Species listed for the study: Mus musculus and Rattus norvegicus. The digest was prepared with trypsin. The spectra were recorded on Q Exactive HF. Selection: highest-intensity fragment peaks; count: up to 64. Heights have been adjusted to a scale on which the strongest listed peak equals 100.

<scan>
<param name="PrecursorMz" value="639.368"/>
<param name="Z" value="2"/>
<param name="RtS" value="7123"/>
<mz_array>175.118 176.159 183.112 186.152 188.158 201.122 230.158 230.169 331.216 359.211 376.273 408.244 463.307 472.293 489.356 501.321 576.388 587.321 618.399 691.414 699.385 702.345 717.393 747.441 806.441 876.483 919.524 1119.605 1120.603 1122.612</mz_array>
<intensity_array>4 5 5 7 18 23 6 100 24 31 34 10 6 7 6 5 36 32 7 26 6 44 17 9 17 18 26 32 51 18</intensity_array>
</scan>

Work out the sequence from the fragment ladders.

Precursor record: m/z 639.368 | charge 2+ | neutral mass 1276.721 Da.

y ladder from the C-terminus, baseline water + proton = 19.018:
y1 376.273: +357.255 = K(+229.16)
y2 463.307: +87.034 = S
y3 576.388: +113.081 = L/I
y4 691.414: +115.026 = D
y5 806.441: +115.027 = D
y6 919.524: +113.083 = L/I
How far from the last y ion to MH+? 358.20 = E with the terminal +229.16

Reading the b ions from the N-terminus, with a proton (1.007) as the start:
b1 359.211: +358.204 = E with the terminal +229.16
b2 472.293: +113.082 = L/I
b3 587.321: +115.028 = D
b4 702.345: +115.024 = D
From the last b ion up to MH+ less water: 557.37 = an unread stretch

matched_peptide = (+229.16)-ELDDLSK(+229.16); calculated_mass = 1276.728 Da. Note that the steps do not separate L from I.

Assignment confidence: confident
Ions assigned: 183.112 (int LS-H2O), 201.122 (int LS), 230.169 (tag ion), 331.216 (a1), 359.211 (b1), 376.273 (y1), 463.307 (y2), 472.293 (b2), 576.388 (y3), 587.321 (b3), 691.414 (y4), 702.345 (b4), 806.441 (y5), 919.524 (y6)